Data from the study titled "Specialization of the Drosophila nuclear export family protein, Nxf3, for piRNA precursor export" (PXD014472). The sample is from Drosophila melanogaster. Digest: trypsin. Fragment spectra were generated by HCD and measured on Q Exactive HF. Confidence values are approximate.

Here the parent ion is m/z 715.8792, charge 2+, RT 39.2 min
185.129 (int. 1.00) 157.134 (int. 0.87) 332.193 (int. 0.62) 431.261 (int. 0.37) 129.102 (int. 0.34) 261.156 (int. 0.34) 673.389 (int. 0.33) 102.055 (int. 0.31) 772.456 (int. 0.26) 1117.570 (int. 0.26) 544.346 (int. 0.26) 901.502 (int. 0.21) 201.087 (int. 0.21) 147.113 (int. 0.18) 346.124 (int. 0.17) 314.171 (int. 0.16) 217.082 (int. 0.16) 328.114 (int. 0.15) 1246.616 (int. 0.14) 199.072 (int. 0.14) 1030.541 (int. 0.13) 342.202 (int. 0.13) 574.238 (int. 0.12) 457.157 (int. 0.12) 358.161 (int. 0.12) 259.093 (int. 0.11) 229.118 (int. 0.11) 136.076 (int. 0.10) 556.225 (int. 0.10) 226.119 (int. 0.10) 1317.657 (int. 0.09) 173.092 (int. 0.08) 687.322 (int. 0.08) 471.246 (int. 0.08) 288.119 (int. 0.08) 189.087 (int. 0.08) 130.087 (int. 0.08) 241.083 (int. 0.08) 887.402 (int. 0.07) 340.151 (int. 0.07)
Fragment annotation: 147.113 = y1 +K; 261.156 = y2 +N; 332.193 = y3 +A; 431.261 = y4 +V; 544.346 = y5 +L; 673.389 = y6 +E; 772.456 = y7 +V; 901.502 = y8 +E; 1030.541 = y9 +E; 1117.570 = y10 +S; 1246.616 = y11 +E; 1317.657 = y12 +A; 185.129 = b2 +LA; 314.171 = b3 +E; 887.402 = b8; 129.102 = y1-H2O; 130.087 = y1-NH3; 157.134 = a2; 173.092 = int AE-CO; 189.087 = int ES-CO; 199.072 = int ES-H2O; 201.087 = int AE; 217.082 = int ES; 229.118 = int EV; 241.083 = int EE-H2O; 259.093 = int EE; 288.119 = int AES; 328.114 = int ESE-H2O; 340.151 = int EEV-H2O; 342.202 = int VEL; 346.124 = int ESE; 358.161 = int EEV; 471.246 = int EVEL; 102.055 = imm E
Ranking: {"LAESEEVELVANK": 0.90}
Modified residues: none; Molecular formula: C61H103N15O24; Monoisotopic mass: 1429.7300 Da; Bond coverage: 12 of 12; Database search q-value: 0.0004; Protein match: Innexin inx2 (Inx2, Q9V427); Measured neutral mass: 1429.744 Da; Residues whose order the peaks leave open: none